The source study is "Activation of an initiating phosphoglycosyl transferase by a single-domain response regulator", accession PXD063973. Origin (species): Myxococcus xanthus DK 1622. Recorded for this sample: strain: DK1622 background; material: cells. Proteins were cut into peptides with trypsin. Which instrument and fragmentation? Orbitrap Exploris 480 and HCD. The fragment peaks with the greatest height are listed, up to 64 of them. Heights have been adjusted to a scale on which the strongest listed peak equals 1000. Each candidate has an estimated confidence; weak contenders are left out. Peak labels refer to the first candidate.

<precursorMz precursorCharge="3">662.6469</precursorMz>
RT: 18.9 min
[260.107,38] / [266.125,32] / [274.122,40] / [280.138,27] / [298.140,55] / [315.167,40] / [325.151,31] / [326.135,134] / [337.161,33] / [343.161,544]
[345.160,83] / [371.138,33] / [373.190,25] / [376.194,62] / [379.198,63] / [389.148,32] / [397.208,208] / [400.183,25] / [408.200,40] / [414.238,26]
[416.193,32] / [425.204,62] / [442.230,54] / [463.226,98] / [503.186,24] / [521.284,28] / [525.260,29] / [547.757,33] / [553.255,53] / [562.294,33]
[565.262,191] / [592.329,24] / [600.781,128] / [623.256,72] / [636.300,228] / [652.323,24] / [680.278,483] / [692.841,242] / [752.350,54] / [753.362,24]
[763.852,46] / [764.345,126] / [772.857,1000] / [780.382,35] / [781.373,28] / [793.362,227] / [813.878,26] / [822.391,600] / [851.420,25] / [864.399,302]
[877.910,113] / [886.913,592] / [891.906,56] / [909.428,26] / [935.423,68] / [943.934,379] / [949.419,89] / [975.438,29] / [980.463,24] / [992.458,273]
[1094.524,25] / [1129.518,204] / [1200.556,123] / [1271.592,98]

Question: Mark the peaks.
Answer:
  376.19 y4+
  463.23 y5+
  623.26 y6+
  680.28 y7+
  793.36 y8+
  864.40 y9+
  992.46 y10+
  1129.52 y11+
  565.26 y11++
  1200.56 y12+
  600.78 y12++
  1271.59 y13+
  636.30 y13++
  692.84 y14++
  772.86 y15++
  822.39 y16++
  886.91 y17++
  943.93 y18++
  343.16 b3+
  442.23 b4+
  975.44 y10-NH3+
  763.85 y15-H2O++
  764.35 y15-NH3++
  813.88 y16-NH3++
  877.91 y17-H2O++
  935.42 y18-NH3++
  325.15 b3-H2O+
  326.14 b3-NH3+
  425.20 b4-NH3+
  553.26 b10-NH3++
  315.17 a3+
  414.24 a4+
  260.11 int. VC[+57.0215]
  266.13 int. HQ
  274.12 int. C[+57.0215]L
  337.16 int. AHQ
  345.16 int. C[+57.0215]LA
  371.14 int. EVC[+57.0215]-H2O
  373.19 int. VC[+57.0215]L
  389.15 int. EVC[+57.0215]
  408.20 int. AAHQ
  416.19 int. C[+57.0215]LAA

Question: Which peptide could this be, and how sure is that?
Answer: VNEVC[+57.0215]LAAHQALGC[+57.0215]SGGSR
Confidence: firm
Alternative assignments: none close

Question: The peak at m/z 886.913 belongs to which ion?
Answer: The signal at m/z 886.913 is annotated y17++: the last 17 residues (EVCLAAHQALGCSGGSR), charge 2+.

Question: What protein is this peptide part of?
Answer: D-alanine--D-alanine ligase (ddl, Q1D0T3), residues 246 to 264.